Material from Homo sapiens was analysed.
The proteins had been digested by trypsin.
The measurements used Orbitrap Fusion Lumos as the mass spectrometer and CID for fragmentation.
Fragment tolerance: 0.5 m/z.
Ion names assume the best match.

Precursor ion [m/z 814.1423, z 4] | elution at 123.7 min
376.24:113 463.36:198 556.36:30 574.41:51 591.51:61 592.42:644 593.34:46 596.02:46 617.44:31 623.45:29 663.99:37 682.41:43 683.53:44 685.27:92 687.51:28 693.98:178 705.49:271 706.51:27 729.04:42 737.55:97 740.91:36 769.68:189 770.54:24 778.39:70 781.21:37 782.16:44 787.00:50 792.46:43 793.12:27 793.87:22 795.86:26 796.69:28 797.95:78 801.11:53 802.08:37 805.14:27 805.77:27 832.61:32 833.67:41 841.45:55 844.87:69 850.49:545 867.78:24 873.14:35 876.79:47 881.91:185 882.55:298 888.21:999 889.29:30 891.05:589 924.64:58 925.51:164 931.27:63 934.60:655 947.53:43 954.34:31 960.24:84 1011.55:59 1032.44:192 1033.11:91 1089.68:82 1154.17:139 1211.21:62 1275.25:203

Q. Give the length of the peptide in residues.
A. The peptide is 24 residues long.

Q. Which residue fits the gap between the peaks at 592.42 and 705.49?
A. gap=113.07; residue=leucine or isoleucine (L/I); residue mass=113.08

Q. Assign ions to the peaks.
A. y1 = 376.24, y2 = 463.36, y3 = 592.42, y4 = 705.49, y5 = 833.67, y6 = 947.53, y10++ = 693.98, y11++ = 737.55, y12++ = 787.00, b4 = 617.44, b12++ = 841.45, b13++ = 891.05, b14++ = 934.60, b16++ = 1032.44, b17++ = 1089.68, b18++ = 1154.17, b19++ = 1211.21, b20++ = 1275.25, y3-H2O = 574.41, y4-H2O = 687.51, b13-H2O++ = 881.91, b14-H2O++ = 925.51, y3 iso1 = 593.34, y4 iso1 = 706.51

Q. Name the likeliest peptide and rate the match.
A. (+229.16)-DSGQWHYFDDNSVSPVNENQIESK(+229.16)
Match confidence: 99%
Lower-ranked matches: -

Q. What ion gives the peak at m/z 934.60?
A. Assignment for m/z 934.60: b14++, i.e. the first 14 residues (DSGQWHYFDDNSVS), charge 2+.

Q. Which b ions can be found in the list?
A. b4, b12, b13, b14, b16, b17, b18, b19 and b20.

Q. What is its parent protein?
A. Ubiquitin carboxyl-terminal hydrolase 11 (USP11, P51784), residues 897 to 920.